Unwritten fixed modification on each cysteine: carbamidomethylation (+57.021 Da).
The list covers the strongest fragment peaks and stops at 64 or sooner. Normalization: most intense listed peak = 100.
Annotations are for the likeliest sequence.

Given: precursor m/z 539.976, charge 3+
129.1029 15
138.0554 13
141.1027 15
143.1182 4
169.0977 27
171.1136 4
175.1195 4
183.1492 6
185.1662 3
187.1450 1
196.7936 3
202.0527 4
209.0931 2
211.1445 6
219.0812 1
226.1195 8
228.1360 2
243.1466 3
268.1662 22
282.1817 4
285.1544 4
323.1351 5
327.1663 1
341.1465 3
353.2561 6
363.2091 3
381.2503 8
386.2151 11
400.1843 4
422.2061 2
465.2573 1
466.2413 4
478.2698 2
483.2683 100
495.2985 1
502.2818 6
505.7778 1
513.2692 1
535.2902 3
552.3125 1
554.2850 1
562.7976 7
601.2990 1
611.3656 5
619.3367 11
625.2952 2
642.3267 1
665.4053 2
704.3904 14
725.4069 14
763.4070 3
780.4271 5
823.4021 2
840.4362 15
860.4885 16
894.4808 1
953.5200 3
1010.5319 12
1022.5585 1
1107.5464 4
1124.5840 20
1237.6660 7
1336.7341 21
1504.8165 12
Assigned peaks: y1 +R (175.1195) | y3 +PN (386.2151) | y4 +P (483.2683) | y5 +K (611.3656) | y6 +N (725.4069) | y6²⁺ (363.2091) | y7 +D (840.4362) | y8 +L (953.5200) | y9 +G (1010.5319) | y9²⁺ (505.7778) | y10 +N (1124.5840) | y10²⁺ (562.7976) | y11 +I (1237.6660) | y11²⁺ (619.3367) | y12 +V (1336.7341) | y13²⁺ +A (704.3904) | y14 +P (1504.8165) | y14³⁺ (502.2818) | b2 +IP (211.1445) | b3 +A (282.1817) | b4 +V (381.2503) | b7 +ING (665.4053) | y4-H2O (465.2573) | y4-NH3 (466.2413) | y7-NH3 (823.4021) | y10-NH3 (1107.5464) | y10-NH3²⁺ (554.2850) | a2 (183.1492) | a4 (353.2561) | internal PA-CO (141.1027) | internal AV-CO (143.1182) | internal PA (169.0977) | internal AV (171.1136) | internal IN (228.1360) | internal NK (243.1466) | internal PAV (268.1662) | internal ING (285.1544) | internal NGLD (400.1843) | internal PAVING (552.3125)
Ranking:
1. IPAVINGLDNKPPNR - 99%
Modified residues: none
Formula: C71H120N22O21
Calculated mass: 1616.8998 Da
Intensity explained: 80%
Bonds covered: 13 of 14
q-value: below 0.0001
Neutral mass: 1616.906 Da
Order taken from the database: P13-N14

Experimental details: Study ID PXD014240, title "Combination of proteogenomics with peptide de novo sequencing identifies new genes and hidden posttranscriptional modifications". Sample organism: Sordaria macrospora. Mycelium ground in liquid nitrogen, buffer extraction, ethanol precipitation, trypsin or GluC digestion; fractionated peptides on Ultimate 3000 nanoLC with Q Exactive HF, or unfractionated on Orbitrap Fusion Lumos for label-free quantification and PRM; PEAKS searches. Sample details: strain: R19027 (wild type); genotype: wild type; genome: PRJNA391581; material: mycelium; time: 7 days; medium: BMM liquid medium; method: trypsin digestion, pH 8. Protein digestion was performed with trypsin.